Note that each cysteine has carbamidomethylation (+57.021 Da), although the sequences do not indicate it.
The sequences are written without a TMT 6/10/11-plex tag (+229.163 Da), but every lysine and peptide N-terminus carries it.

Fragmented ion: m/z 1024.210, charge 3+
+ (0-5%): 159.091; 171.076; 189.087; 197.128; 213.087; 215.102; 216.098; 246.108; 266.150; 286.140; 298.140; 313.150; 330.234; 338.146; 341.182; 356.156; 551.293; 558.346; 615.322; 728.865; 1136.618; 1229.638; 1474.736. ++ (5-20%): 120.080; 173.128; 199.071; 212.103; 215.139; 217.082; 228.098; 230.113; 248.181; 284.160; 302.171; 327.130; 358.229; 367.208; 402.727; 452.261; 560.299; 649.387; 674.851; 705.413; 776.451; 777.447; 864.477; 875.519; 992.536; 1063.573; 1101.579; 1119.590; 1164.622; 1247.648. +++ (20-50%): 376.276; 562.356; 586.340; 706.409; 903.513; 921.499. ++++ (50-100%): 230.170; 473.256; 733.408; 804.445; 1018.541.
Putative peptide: QDLFAVDTQTGSITSLTAAGSAGSWK 99%
Formula: C129[13C]8H218N32[15N]2O45; Matched intensity: 88%; Bonds covered: 19 of 25; Organism: Rattus norvegicus; Neutral mass: 3069.608 Da
What each peak is:
120.08 Imm-F
159.09 Imm-W
171.08 int. TS-18
189.09 int. TS
197.13 int. IT-18
199.07 int. DT-18
212.10 int. TQ-18
215.10 int. VD
215.14 int. IT
216.10 int. AGS
217.08 int. DT
228.10 int. TGS-18
230.11 int. TQ
230.17 tag ion
246.11 int. TGS
284.16 int. SIT-18
286.14 int. AVD
302.17 int. SIT
330.23 a_1
358.23 b_1
376.28 y_1
473.26 b_2
558.35 a_3
562.36 y_2
586.34 b_3
649.39 y_3
705.41 a_4
706.41 y_4
733.41 b_4
776.45 a_5
777.45 y_5
804.45 b_5
864.48 y_6
875.52 a_6
903.51 b_6
921.50 y_7
992.54 y_8
1018.54 b_7
1063.57 y_9
1101.58 b_8-18
1119.59 b_8
1164.62 y_10
1229.64 b_9-18
1247.65 b_9
1474.74 b_12-18

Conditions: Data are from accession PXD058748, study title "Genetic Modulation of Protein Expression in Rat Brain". The sample was sourced from Rattus norvegicus. Sample conditions: material: whole brain. Proteolytic enzyme: trypsin. The mass spectrometer used was Orbitrap Fusion, with HCD as the fragmentation method.